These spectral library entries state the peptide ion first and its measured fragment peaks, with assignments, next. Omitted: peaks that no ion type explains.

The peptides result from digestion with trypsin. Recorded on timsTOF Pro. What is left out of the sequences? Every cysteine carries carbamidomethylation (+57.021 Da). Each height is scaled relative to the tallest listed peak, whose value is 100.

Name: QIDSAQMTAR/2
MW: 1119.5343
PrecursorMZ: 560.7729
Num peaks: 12
246.1543 6 y2
347.2019 8 y3
461.2108 5 y4-NH3
478.2452 7 y4
551.7631 9 prec-H2O 2+
606.3041 20 y5
643.3076 26 b6
677.3332 5 y6
747.3441 8 y7-NH3
764.3685 40 y7
861.3782 5 y8-H2O
879.3978 100 y8
Confidence in the match: high, 99%

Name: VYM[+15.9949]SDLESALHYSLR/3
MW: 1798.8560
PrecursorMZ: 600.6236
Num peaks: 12
338.1805 22 y5 2+
382.1706 18 a3
538.2927 51 y4
652.3309 18 y11 2+
652.8363 22 y11 2+ iso1
658.3322 21 y5-NH3
675.3613 92 y5
695.8455 32 y12 2+
788.4391 65 y6
859.4811 52 y7
946.5081 100 y8
1075.5475 26 y9
Confidence in the match: high, 99%

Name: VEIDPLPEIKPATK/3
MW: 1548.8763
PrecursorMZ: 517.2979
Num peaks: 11
248.1590 6 y2
319.1952 5 y3
320.2061 6 y6-H2O 2+
340.1847 5 internal-LPE
398.2323 2 y4-H2O
416.2486 52 y4
544.3405 5 y5
678.4126 5 internal-PLPEIK
786.4607 7 y7
883.5202 100 y8
996.6123 5 y9
Confidence in the match: high, 99%